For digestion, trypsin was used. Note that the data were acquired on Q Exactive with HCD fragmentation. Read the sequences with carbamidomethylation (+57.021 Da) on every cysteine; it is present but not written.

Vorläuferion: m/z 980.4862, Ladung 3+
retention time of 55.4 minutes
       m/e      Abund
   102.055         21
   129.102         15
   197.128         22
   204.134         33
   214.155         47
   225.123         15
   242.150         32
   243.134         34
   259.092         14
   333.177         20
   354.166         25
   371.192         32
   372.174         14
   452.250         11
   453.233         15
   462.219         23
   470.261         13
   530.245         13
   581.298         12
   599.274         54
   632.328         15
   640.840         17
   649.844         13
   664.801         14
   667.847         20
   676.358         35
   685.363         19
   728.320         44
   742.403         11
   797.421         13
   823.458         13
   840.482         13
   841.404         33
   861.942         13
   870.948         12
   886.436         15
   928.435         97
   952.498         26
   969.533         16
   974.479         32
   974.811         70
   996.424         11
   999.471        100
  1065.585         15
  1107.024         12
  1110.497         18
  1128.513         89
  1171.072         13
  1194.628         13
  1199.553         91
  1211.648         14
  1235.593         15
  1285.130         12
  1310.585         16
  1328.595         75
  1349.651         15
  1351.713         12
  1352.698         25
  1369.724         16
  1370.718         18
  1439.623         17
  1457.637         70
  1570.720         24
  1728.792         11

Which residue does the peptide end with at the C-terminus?
K (lysine).

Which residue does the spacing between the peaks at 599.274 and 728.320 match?
The interval measures 129.046 and matches glutamate (E), residue mass 129.043.

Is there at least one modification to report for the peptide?
Yes: deamidation on Q10.

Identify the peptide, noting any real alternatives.
QLEVEKLELQ[Deamidated]SALEEAEASLEHEEGK (0.95)

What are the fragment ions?
102.055 is immonium E | 129.102 is y1-H2O | 204.134 is y2 | 214.155 is a2 | 225.123 is b2-NH3 | 242.150 is b2 | 243.134 is internal LE | 259.092 is internal EE | 333.177 is y3 | 354.166 is b3-NH3 | 371.192 is b3 | 372.174 is internal ELQ[Deamidated] | 452.250 is b4-H2O | 453.233 is b4-NH3 | 462.219 is y4 | 470.261 is b4 | 581.298 is b5-H2O | 599.274 is y5 | 640.840 is b11-H2O++ | 649.844 is b11++ | 664.801 is y12++ | 676.358 is b12-H2O++ | 685.363 is b12++ | 728.320 is y6 | 797.421 is b14-H2O++ | 823.458 is b7-NH3 | 840.482 is b7 | 841.404 is y7 | 861.942 is b15-H2O++ | 870.948 is b15++ | 928.435 is y8 | 952.498 is b8-NH3 | 974.479 is precursor-H2O+++ | 974.811 is precursor-NH3+++ | 999.471 is y9 | 1065.585 is b9-NH3 | 1107.024 is y20++ | 1110.497 is y10-H2O | 1128.513 is y10 | 1194.628 is b10-NH3 | 1199.553 is y11 | 1211.648 is b10 | 1235.593 is y22++ | 1285.130 is y23++ | 1310.585 is y12-H2O | 1328.595 is y12 | 1349.651 is y24++ | 1351.713 is b12-H2O | 1352.698 is b12-NH3 | 1369.724 is b12 | 1370.718 is b12 isotope | 1439.623 is y13-H2O | 1457.637 is y13 | 1570.720 is y14 | 1728.792 is y16

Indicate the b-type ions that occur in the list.
b2, b3, b4, b7, b10, b11, b12 and b15.